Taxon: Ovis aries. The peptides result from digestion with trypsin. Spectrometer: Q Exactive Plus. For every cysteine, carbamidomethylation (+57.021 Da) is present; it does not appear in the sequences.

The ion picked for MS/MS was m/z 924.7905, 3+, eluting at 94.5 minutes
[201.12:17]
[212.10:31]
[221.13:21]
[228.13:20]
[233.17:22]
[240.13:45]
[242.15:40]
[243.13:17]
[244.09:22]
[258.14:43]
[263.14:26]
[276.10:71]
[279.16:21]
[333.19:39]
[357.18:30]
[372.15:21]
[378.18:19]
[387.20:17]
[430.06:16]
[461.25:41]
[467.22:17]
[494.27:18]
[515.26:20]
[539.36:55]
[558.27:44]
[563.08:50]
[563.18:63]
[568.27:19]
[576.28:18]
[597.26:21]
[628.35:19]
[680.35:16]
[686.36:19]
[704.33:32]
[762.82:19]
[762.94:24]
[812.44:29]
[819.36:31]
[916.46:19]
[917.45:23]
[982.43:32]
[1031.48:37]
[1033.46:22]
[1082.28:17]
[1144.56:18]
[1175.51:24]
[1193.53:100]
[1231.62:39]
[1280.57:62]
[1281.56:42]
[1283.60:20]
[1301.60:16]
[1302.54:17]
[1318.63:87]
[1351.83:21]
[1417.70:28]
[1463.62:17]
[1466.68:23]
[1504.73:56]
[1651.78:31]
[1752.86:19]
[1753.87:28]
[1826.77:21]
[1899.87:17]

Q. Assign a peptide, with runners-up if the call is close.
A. AGLQNELFFTFSVSSLDTEKGPKPC, near certain

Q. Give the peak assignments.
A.
242.15,b3
276.10,y2
357.18,internal-NEL
372.15,internal-QNE
467.22,b5-NH3
558.27,y5
686.36,y6
916.46,y8
1031.48,y9
1144.56,y10
1231.62,y11
1301.60,y12-NH3
1318.63,y12
1417.70,y13
1504.73,y14
1651.78,y15
1752.86,y16
1753.87,y16 M+1